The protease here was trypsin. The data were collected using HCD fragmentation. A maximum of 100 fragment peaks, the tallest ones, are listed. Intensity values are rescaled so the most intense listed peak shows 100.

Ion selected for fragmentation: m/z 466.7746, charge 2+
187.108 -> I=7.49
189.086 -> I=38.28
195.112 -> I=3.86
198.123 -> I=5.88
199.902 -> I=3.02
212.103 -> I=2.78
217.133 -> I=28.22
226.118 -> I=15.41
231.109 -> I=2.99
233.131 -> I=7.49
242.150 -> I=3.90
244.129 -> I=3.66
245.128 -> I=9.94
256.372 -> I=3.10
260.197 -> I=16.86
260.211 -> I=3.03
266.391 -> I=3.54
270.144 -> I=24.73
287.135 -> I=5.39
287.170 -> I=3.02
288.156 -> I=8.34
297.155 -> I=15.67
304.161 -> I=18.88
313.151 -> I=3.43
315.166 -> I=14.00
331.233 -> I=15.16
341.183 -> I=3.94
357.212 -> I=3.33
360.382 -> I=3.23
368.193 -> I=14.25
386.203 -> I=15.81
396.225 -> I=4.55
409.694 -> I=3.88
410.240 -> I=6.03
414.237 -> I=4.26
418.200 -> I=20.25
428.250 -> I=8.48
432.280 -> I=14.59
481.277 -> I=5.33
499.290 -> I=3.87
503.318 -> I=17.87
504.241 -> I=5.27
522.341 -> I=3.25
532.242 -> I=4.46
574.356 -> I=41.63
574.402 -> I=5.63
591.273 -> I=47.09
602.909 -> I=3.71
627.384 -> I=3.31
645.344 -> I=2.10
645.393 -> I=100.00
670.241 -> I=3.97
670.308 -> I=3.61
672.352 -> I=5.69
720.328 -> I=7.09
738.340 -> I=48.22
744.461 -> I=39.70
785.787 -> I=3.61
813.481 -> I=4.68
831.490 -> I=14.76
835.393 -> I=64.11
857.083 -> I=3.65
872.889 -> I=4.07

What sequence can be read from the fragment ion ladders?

The precursor ion at m/z 466.7746 carries charge 2+, so its neutral mass is 931.535 Da.

The y ions, taken from the C-terminus, build up from water plus a proton (19.018):
y2 260.197: +241.179 = possibly K + L/I (order not shown)
y3 331.233: +71.036 = A
y4 432.280: +101.047 = T
y5 503.318: +71.038 = A
y6 574.356: +71.038 = A
y7 645.393: +71.037 = A
y8 744.461: +99.068 = V
y9 831.490: +87.029 = S
Step from the final y ion to the whole peptide (MH+): 101.05 = T

b-ion ladder, read starting at the N-terminus, from a single proton (1.007):
b2 189.086: +188.079 = possibly G + M, or S + T (order not shown)
b3 288.156: +99.070 = V

Reading, N- to C-terminus: TSVAAATA(241.179 Da) (unresolved stretches are given as masses).

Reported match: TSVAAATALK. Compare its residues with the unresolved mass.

241.179 Da is LK, whose residues add up to 241.179.
The peptide's calculated mass is 931.534 Da.

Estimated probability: 0.99
Peak annotations: 645.393 y7 | 574.356 y6 | 744.461 y8 | 189.086 b2 | 270.144 b3-H2O | 503.318 y5 | 260.197 y2 | 226.118 int AAT-H2O | 331.233 y3 | 831.490 y9 | 432.280 y4 | 315.166 int AAAT | 288.156 b3 | 187.108 int SV | 813.481 y9-H2O | 341.183 b4-H2O | 242.150 int VAA | 244.129 int AAT | 357.212 int ATAL | 627.384 y7-H2O